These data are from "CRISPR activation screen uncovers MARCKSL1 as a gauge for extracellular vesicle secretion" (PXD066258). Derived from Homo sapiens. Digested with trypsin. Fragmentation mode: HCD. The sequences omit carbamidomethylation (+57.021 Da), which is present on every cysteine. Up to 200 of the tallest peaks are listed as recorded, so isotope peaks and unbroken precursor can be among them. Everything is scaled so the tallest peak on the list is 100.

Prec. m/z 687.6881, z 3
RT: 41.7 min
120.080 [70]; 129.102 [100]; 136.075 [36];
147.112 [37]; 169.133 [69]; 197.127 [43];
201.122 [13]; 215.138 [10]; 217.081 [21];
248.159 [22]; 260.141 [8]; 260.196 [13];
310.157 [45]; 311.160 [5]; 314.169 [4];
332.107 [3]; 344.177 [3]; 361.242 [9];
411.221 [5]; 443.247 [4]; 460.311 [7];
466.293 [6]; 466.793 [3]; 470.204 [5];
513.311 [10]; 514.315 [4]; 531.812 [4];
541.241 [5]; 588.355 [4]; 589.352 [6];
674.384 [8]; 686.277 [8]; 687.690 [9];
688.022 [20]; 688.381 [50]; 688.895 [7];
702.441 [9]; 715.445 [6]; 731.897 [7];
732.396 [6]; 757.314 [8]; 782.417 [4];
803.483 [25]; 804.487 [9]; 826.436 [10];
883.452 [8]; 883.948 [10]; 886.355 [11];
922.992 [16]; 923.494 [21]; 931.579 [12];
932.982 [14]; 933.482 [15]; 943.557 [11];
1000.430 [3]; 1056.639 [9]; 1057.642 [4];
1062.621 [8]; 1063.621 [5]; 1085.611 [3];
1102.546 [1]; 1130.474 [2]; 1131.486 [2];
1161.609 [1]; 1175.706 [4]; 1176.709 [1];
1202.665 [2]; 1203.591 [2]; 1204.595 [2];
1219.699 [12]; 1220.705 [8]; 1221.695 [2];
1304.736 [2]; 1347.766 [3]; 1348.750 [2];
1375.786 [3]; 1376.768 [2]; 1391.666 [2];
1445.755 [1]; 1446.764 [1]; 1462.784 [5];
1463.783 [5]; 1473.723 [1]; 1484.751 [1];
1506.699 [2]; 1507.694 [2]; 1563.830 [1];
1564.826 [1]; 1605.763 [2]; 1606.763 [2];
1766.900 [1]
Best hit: SEDK[+226.0776]AEIMKTLEVLTK (prob. 85%) or anything else (prob. 15%)
PTMs: biotinylation on K4 | Molecular formula: C89H153N21O30S2 | Monoisotopic mass: 2060.0534 Da | Precursor mass error: -5.3 ppm | Matched intensity: 41% | Cleavages seen: 14 of 15 | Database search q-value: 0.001 | Observed mass: 2060.042 Da | Residues whose order the peaks leave open: S1-E2
Fragment assignments:
129.102 y1-H2O
147.112 y1
803.483 y7
248.159 y2
217.081 b2
923.494 y14++ isotope
688.022 p+++ isotope
922.992 y14++
931.579 y8
886.355 b6
687.690 p+++
361.242 y3
804.487 y7 isotope
702.441 y6
1062.621 y9
757.314 b5
460.311 y4
466.293 y8++
589.352 y5
541.241 int DK[+226.0776]A
1063.621 y9 isotope
588.355 y10++
443.247 int TLEV
531.812 y9++
314.169 int AEI
1175.706 y10
1375.786 y12
332.107 b3
344.177 int TLE
466.793 y8++ isotope
1304.736 y11
1130.474 b8
1131.486 b8 isotope
1176.709 y10 isotope